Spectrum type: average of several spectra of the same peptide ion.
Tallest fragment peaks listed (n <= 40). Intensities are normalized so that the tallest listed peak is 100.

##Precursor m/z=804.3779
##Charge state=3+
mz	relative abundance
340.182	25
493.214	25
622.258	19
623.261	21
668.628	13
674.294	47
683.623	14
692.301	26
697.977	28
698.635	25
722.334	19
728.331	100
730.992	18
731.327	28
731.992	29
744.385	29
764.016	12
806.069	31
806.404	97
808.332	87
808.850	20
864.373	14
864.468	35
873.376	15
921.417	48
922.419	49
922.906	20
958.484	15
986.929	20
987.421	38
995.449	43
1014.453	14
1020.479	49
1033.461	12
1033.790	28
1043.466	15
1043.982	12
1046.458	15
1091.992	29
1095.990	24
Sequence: EVPIEVQYESFGTYHEIYAH, probability 90%
Modified residues: none
Chemical formula: C112H155N25O35
Theoretical neutral mass: 2410.1117 Da
Bond coverage: 7 of 19
What each peak is: [(728.331, "y18³⁺"), (808.850, "y13²⁺"), (864.373, "y14-NH3²⁺"), (922.419, "y15²⁺"), (922.906, "y15²⁺ M+1"), (958.484, "b8"), (986.929, "y16²⁺"), (987.421, "y16²⁺ M+1"), (1033.461, "y8"), (1043.466, "y17²⁺"), (1043.982, "y17²⁺ M+1"), (1091.992, "y18²⁺")]

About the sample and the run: Sample from Zea mays. Method used for fragmentation: CID.